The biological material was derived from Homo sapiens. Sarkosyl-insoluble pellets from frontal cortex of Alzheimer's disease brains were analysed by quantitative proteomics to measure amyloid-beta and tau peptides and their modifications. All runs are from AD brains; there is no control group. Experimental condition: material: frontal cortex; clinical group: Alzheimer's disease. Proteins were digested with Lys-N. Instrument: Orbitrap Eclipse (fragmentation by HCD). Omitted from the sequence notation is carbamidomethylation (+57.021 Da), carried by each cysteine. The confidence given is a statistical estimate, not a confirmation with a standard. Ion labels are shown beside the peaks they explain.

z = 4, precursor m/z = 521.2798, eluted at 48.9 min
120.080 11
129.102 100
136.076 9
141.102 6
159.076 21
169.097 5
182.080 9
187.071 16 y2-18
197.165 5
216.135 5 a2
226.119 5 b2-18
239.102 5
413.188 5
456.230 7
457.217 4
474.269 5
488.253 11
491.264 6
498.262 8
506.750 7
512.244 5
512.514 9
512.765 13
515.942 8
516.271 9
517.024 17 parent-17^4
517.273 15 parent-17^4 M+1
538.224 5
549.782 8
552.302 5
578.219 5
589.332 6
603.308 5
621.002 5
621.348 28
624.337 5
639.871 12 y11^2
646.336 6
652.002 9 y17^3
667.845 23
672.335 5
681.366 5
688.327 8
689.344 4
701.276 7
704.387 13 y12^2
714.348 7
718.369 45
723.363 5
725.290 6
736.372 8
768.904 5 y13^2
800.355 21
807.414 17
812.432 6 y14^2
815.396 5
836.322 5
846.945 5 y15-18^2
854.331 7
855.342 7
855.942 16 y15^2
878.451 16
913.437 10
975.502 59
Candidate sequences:
1) KDKSSEEAVREVHRLIEG	90%
Elemental formula: C87H148N28O31 | Calculated monoisotopic mass: 2081.0865 Da | Backbone bonds with an ion: 6 of 17 | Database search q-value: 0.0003 | Precursor neutral mass: 2081.090 Da
Likely interfering peptide: KTSGSKPAADIRWF, 3+, precursor 521.95. Ions: b6 589.332, y4 621.348, y5 736.372, y6 807.414, y7 878.451, y8 975.502